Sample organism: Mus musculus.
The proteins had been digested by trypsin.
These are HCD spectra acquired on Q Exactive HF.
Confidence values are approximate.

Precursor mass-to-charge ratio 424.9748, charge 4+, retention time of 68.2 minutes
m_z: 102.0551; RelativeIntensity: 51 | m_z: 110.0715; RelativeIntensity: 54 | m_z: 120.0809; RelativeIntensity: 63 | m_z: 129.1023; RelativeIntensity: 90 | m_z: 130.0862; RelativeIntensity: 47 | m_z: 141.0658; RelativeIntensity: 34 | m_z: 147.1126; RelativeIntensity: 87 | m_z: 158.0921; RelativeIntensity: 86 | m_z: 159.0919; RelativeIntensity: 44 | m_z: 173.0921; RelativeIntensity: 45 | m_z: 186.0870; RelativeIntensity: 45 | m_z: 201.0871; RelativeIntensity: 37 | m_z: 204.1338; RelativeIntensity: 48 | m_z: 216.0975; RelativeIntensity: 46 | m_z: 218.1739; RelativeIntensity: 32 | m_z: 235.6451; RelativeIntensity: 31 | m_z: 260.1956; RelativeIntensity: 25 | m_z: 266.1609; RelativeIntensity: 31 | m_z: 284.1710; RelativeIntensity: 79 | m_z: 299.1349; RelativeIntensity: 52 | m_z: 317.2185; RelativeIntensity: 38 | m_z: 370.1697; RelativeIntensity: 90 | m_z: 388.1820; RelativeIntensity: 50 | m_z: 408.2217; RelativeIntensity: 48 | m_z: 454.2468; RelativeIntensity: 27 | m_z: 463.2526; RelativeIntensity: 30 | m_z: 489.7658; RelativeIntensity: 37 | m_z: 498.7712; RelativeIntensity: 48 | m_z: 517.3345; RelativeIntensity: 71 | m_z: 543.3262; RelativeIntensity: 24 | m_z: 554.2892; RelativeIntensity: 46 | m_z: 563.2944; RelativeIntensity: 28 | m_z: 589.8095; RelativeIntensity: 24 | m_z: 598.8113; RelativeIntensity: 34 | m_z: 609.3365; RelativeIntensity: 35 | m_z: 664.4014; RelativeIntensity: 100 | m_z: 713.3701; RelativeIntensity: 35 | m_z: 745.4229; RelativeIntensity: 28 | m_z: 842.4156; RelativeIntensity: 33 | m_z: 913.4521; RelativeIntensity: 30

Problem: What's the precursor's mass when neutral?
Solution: Mass (neutral) 1695.870 Da, computed as (m/z − 1.00728) × 4.

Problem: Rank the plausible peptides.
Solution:
- NTTAIAEAWARLDHK (firm)

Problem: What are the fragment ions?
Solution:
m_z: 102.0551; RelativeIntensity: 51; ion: immonium E | m_z: 110.0715; RelativeIntensity: 54; ion: immonium H | m_z: 120.0809; RelativeIntensity: 63; ion: ? | m_z: 129.1023; RelativeIntensity: 90; ion: y1-H2O | m_z: 130.0862; RelativeIntensity: 47; ion: y1-NH3 | m_z: 141.0658; RelativeIntensity: 34; ion: ? | m_z: 147.1126; RelativeIntensity: 87; ion: y1 | m_z: 158.0921; RelativeIntensity: 86; ion: ? | m_z: 159.0919; RelativeIntensity: 44; ion: immonium W | m_z: 173.0921; RelativeIntensity: 45; ion: internal-TA | m_z: 186.0870; RelativeIntensity: 45; ion: ? | m_z: 201.0871; RelativeIntensity: 37; ion: internal-AE | m_z: 204.1338; RelativeIntensity: 48; ion: ? | m_z: 216.0975; RelativeIntensity: 46; ion: b2 | m_z: 218.1739; RelativeIntensity: 32; ion: ? | m_z: 235.6451; RelativeIntensity: 31; ion: ? | m_z: 260.1956; RelativeIntensity: 25; ion: ? | m_z: 266.1609; RelativeIntensity: 31; ion: y2-H2O | m_z: 284.1710; RelativeIntensity: 79; ion: y2 | m_z: 299.1349; RelativeIntensity: 52; ion: b3-H2O | m_z: 317.2185; RelativeIntensity: 38; ion: ? | m_z: 370.1697; RelativeIntensity: 90; ion: b4-H2O | m_z: 388.1820; RelativeIntensity: 50; ion: b4 | m_z: 408.2217; RelativeIntensity: 48; ion: ? | m_z: 454.2468; RelativeIntensity: 27; ion: y7-H2O^2 | m_z: 463.2526; RelativeIntensity: 30; ion: y7^2 | m_z: 489.7658; RelativeIntensity: 37; ion: y8-H2O^2 | m_z: 498.7712; RelativeIntensity: 48; ion: y8^2 | m_z: 517.3345; RelativeIntensity: 71; ion: ? | m_z: 543.3262; RelativeIntensity: 24; ion: ? | m_z: 554.2892; RelativeIntensity: 46; ion: b6-H2O | m_z: 563.2944; RelativeIntensity: 28; ion: y9^2 | m_z: 589.8095; RelativeIntensity: 24; ion: y10-H2O^2 | m_z: 598.8113; RelativeIntensity: 34; ion: y10^2 | m_z: 609.3365; RelativeIntensity: 35; ion: ? | m_z: 664.4014; RelativeIntensity: 100; ion: ? | m_z: 713.3701; RelativeIntensity: 35; ion: ? | m_z: 745.4229; RelativeIntensity: 28; ion: ? | m_z: 842.4156; RelativeIntensity: 33; ion: ? | m_z: 913.4521; RelativeIntensity: 30; ion: ?

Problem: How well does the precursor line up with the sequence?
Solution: Compared with the calculated m/z (424.9746), the error amounts to +0.5 ppm.

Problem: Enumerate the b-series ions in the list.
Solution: b2 and b4.

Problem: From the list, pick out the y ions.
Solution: y1, y2, y7, y8, y9 and y10.